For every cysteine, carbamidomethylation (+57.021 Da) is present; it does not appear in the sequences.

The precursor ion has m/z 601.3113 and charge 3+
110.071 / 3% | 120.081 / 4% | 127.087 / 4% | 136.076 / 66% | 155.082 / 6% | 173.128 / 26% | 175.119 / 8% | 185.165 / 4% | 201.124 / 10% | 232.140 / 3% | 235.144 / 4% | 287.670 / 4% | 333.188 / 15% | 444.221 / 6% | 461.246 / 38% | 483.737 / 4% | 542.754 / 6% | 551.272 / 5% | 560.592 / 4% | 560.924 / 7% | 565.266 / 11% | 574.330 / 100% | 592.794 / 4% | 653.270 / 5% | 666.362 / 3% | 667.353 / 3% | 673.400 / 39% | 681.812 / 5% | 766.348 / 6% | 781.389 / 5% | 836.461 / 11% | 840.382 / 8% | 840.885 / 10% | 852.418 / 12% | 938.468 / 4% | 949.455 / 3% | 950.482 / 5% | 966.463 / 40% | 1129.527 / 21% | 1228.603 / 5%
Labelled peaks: imm. H at 110.07, imm. Y at 136.08, a2 at 173.13, y1 at 175.12, b2 at 201.12, y5^2+ at 287.67, y3 at 333.19, y4-NH3 at 444.22, y4 at 461.25, b9^2+ at 483.74, b10^2+ at 565.27, y5 at 574.33, b6 at 666.36, y6 at 673.40, b7 at 781.39, y7 at 836.46, b8 at 852.42, a9 at 938.47, b9 at 966.46, b10 at 1129.53, b11 at 1228.60
Matches:
1. SLISHQDANYVIQSAR [0.99]
Formula: C77H124N24O26
Calculated mass: 1800.9119 Da
Precursor mass error: +0.1 ppm
Observed mass: 1800.912 Da

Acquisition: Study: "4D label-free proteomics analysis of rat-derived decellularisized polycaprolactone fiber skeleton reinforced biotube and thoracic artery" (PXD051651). The sample was sourced from Rattus norvegicus. The enzyme used for digestion was trypsin. Data were collected with HCD fragmentation on Orbitrap Fusion.